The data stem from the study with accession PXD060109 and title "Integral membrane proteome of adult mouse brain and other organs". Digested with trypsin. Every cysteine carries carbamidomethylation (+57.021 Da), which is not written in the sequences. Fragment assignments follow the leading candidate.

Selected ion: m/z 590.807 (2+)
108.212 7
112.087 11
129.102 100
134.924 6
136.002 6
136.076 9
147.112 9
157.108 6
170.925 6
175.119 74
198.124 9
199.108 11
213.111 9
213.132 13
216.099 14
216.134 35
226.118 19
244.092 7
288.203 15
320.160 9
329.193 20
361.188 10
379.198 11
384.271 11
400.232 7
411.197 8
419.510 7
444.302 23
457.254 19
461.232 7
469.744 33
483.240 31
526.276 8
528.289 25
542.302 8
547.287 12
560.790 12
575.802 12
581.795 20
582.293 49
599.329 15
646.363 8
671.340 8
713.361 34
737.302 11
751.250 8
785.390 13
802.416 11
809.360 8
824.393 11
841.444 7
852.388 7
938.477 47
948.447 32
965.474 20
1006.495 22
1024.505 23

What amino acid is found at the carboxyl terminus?
Arginine (R).

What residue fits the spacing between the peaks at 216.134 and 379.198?
The spacing of 163.064 matches tyrosine (Y), whose residue mass is 163.063.

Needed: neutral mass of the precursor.
Computed: 1179.599 Da. Method: (m/z − 1.00728) × 2.

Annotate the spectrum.
y1 175.119, precursor-NH3^2+ 582.293, b2 216.134, y7-NH3 948.447, y7^2+ 483.240, y3 444.302, b8 1006.495, precursor-H2O^2+ 581.795, y7 965.474, y6-NH3 785.390, y8^2+ 547.287, b2-NH3 199.108, y6 802.416, b3 379.198, b6 737.302, immonium R-NH3 112.087, b3-H2O 361.188, immonium Y 136.076, b2-H2O 198.124, y4-NH3 542.302, y5-NH3 671.340, y1-H2O 157.108

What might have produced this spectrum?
{"SKYNEDIRR": 0.98}
Likely co-fragmented peptide: NEPQNAAGAPGR [z=2] - b2 244.092, y3 329.193, y4 400.232, y5 457.254, y6 528.289, y10 938.477